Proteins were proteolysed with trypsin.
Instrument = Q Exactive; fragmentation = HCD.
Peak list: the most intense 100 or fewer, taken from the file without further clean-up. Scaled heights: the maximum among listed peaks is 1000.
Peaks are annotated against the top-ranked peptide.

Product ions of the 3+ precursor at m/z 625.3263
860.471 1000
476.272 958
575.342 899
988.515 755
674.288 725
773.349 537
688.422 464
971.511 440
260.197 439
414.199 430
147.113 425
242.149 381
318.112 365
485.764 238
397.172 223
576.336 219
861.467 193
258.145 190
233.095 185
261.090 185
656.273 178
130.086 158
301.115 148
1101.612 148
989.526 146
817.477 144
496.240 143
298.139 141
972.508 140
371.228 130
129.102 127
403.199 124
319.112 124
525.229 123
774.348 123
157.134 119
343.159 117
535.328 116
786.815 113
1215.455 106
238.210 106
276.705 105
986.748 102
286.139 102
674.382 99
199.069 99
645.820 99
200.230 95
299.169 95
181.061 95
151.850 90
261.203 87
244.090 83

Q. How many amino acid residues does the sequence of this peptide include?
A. 16 amino acid residues.

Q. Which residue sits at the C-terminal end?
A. K, lysine.

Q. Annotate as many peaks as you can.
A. 147.113 is y1 +K; 260.197 is y2 +I; 476.272 is y4 +SE; 575.342 is y5 +V; 688.422 is y6 +I; 860.471 is y7 +D[Carbamidomethyl]; 1101.612 is y9 +IQ; 261.090 is b2 +ME; 318.112 is b3 +G; 674.288 is b6 +LQD; 773.349 is b7 +V; 129.102 is y1-18; 130.086 is y1-17; 371.228 is y3-18; 971.511 is y8-17; 485.764 is y8-18^2; 656.273 is b6-18; 233.095 is a2; 242.149 is LQ internal; 244.090 is QD internal; 258.145 is D[Carbamidomethyl]I-28 internal; 286.139 is D[Carbamidomethyl]I internal; 299.169 is GLQ internal; 301.115 is QD[Carbamidomethyl] internal; 343.159 is QDV internal; 414.199 is IQD[Carbamidomethyl] internal; 261.203 is y2 isotope; 319.112 is b3 isotope; 774.348 is b7 isotope; 861.467 is y7 isotope; 972.508 is y8-17 isotope

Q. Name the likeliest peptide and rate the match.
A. MEGLQDVIQD[Carbamidomethyl]IVSEIK (good)

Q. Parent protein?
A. Vitellogenin (NEMVEDRAFT_v1g205229, A7S177), residues 768 to 783.